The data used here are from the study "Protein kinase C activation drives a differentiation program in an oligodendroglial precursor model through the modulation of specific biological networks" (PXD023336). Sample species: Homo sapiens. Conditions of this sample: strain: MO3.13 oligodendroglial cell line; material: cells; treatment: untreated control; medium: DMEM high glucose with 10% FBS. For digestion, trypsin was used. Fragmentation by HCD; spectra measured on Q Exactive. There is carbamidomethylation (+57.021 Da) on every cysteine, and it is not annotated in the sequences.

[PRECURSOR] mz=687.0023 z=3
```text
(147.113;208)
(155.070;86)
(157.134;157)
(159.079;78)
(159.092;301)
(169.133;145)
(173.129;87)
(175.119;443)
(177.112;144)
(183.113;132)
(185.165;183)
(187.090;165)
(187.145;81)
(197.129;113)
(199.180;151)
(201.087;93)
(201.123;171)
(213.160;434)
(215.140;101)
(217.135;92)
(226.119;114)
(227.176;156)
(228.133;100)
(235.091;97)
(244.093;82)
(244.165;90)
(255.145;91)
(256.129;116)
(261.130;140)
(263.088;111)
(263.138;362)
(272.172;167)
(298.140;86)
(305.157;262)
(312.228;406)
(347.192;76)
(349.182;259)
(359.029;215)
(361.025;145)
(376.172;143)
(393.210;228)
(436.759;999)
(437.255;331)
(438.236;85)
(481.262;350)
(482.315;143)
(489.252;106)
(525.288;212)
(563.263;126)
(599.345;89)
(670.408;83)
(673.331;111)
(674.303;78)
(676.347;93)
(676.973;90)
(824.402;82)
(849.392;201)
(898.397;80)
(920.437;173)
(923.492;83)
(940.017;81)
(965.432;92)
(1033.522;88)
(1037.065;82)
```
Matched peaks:
* 147.113 = y1+
* 849.392 = y8+
* 920.437 = y9+
* 376.172 = b3+
* 563.263 = y5+
* 263.088 = b2+
* 489.252 = b4+
* 235.091 = a2+
* 1033.522 = y10+
* 674.303 = y6-NH3+
* 347.192 = y3+
First choice: MMILYCTLLASAQSEAEK
Probability: 90%
Elemental formula: C88H147N21O29S3 | Calculated monoisotopic mass: 2057.9836 Da | Error: +0.7 ppm | Share of listed intensity explained: 13% | Backbone bonds with an ion: 9 of 17 | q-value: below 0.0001 | Source protein: U5 small nuclear ribonucleoprotein 200 kDa helicase (SNRNP200, O75643) | Residues the ladder does not order: Y5-L8, S11-Q13, S14-E15, A16-E17